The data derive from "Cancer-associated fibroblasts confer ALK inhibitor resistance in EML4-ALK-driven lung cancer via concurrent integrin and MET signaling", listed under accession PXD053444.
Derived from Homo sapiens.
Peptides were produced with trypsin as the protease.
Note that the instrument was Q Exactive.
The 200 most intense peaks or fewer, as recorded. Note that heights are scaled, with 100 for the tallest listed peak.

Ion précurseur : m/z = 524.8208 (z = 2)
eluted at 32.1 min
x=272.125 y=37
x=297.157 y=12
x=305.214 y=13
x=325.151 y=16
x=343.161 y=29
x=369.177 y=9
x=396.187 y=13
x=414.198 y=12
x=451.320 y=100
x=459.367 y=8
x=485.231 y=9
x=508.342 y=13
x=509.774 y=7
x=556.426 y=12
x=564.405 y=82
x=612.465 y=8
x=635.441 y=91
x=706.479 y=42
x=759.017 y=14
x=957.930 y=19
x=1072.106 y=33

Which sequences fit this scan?
EAAAAALK(tmtpro)
How sure: almost certain, 99%

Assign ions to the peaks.
451.32 -> y1 | 635.44 -> y3 | 564.41 -> y2 | 706.48 -> y4 | 272.13 -> b3 | 343.16 -> b4 | 325.15 -> b4-18 | 305.21 -> whole tag | 396.19 -> b5-18 | 414.20 -> b5 | 485.23 -> b6

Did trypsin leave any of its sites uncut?
None were missed.